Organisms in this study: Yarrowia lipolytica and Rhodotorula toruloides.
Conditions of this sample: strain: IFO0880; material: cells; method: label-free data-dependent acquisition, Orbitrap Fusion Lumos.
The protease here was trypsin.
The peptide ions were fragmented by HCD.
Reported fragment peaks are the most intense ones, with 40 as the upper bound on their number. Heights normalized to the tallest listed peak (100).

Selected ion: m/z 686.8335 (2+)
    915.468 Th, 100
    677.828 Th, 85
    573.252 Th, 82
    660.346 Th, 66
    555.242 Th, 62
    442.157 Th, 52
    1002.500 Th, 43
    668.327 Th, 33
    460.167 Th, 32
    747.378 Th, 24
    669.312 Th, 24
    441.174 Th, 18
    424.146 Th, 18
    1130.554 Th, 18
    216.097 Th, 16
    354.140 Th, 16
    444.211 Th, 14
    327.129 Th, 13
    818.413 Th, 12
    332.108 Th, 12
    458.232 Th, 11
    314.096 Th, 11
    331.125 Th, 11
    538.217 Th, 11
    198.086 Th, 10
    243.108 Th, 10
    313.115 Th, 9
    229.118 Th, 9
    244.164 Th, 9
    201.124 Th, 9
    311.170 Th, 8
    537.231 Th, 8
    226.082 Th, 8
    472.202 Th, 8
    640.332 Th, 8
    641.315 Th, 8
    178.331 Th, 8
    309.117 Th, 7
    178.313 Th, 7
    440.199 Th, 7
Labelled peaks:
- 660.346: y6
- 747.378: y7
- 818.413: y8
- 915.468: y9
- 458.232: y9^2
- 1002.500: y10
- 1130.554: y11
- 243.108: b2
- 226.082: b2-17
- 354.140: b3-17
- 441.174: b4-17
- 677.828: precursor-18^2
- 198.086: internal QS-18
- 216.097: internal QS
Putative peptide: QNQSPASPPSFGR
Estimated probability: 99%
Theoretical neutral mass: 1371.6531 Da
Matched intensity: 48%
Neutral mass: 1371.652 Da